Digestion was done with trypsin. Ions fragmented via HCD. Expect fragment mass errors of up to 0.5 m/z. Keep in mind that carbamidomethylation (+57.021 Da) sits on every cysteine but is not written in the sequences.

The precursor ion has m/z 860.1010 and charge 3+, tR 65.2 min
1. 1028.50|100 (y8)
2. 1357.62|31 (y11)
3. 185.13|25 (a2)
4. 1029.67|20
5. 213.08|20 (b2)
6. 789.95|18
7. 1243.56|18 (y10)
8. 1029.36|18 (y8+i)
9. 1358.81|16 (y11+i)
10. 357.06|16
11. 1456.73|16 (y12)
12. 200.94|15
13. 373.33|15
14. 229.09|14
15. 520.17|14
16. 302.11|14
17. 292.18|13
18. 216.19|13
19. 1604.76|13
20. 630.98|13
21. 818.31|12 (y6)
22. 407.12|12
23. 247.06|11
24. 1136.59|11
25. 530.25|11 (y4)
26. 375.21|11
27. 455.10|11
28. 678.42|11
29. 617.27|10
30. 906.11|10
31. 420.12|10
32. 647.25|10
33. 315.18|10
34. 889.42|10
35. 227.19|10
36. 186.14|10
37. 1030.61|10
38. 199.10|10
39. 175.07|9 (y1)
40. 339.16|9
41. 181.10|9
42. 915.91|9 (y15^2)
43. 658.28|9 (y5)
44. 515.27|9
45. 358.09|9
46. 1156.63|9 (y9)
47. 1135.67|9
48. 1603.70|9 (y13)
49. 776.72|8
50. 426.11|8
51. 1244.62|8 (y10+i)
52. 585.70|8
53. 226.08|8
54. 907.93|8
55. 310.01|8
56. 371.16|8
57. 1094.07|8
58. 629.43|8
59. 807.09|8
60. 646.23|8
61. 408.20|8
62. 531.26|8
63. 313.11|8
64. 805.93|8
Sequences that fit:
* VLENEYQVFVNSKPICQFAHR, 99%
Mods: only the fixed ones; Formula: C116H176N32O33S; Precursor error: +0.5 ppm; Intensity explained: 39%; Bond coverage: 12 of 20; Measured neutral mass: 2577.281 Da; Cleavage: one end was not made by the enzyme; Stretches of unproven order: V1-L2, E3-Y6, Q7-V8, P14-I15, F18-H20